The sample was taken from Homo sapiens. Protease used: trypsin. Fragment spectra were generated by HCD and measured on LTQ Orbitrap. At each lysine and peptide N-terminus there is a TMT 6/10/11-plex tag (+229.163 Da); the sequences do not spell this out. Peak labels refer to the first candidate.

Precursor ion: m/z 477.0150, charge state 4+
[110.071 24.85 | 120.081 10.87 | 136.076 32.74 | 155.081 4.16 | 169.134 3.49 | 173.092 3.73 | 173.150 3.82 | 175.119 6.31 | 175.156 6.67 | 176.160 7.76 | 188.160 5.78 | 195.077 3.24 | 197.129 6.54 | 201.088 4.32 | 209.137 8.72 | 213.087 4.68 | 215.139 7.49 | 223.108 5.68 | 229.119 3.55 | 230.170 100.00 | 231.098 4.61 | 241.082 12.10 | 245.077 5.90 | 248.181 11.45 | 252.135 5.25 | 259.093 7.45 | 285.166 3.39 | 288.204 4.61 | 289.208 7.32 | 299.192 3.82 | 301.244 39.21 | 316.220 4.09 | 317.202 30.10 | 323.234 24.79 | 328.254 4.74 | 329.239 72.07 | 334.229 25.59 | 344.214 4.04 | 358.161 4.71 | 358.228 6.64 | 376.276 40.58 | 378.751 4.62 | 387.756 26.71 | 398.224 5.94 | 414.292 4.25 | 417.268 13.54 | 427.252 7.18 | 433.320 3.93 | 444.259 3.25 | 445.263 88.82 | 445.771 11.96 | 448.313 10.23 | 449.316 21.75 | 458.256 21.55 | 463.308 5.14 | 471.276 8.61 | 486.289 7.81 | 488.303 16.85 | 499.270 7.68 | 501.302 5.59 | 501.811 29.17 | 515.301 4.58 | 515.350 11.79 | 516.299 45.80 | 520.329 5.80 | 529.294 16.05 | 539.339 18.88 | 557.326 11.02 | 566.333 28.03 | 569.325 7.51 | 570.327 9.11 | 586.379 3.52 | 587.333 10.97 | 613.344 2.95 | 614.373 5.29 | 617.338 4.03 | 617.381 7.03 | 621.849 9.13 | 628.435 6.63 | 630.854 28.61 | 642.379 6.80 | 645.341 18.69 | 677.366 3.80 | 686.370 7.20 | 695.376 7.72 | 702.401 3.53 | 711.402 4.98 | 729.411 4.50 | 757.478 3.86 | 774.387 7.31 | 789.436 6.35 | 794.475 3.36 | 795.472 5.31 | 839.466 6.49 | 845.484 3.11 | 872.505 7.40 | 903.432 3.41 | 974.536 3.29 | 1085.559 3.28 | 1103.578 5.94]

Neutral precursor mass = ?
1904.031 Da, where the mass equals 4 times (m/z − 1.00728).

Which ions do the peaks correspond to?
376.276 -> y(1)+; 323.234 -> y(3)++; 387.756 -> y(4)++; 501.811 -> y(6)++; 566.333 -> y(7)++; 630.854 -> y(8)++; 695.376 -> y(9)++; 317.202 -> b(1)+; 445.263 -> b(2)+; 516.299 -> b(3)+; 645.341 -> b(4)+; 774.387 -> b(5)+; 903.432 -> b(6)+; 515.350 -> y(2)-NH3+; 628.435 -> y(3)-NH3+; 757.478 -> y(4)-NH3+; 378.751 -> y(4)-H2O++; 872.505 -> y(5)-NH3+; 557.326 -> y(7)-H2O++; 621.849 -> y(8)-H2O++; 686.370 -> y(9)-H2O++; 427.252 -> b(2)-H2O+; 499.270 -> b(3)-NH3+; 289.208 -> a(1)+; 417.268 -> a(2)+; 488.303 -> a(3)+; 173.092 -> internal AE-CO; 201.088 -> internal AE; 229.119 -> internal ID; 231.098 -> internal EE-CO; 241.082 -> internal EE-H2O; 245.077 -> internal DE; 259.093 -> internal EE; 358.161 -> internal EID; 230.170 -> cleaved tag

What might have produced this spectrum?
SQAEEEIDEIRK
ID confidence: secure

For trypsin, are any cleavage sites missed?
The peptide has 1, after R11.

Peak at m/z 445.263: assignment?
The signal at m/z 445.263 is annotated b(2)+: the first 2 residues (SQ), charge 1+.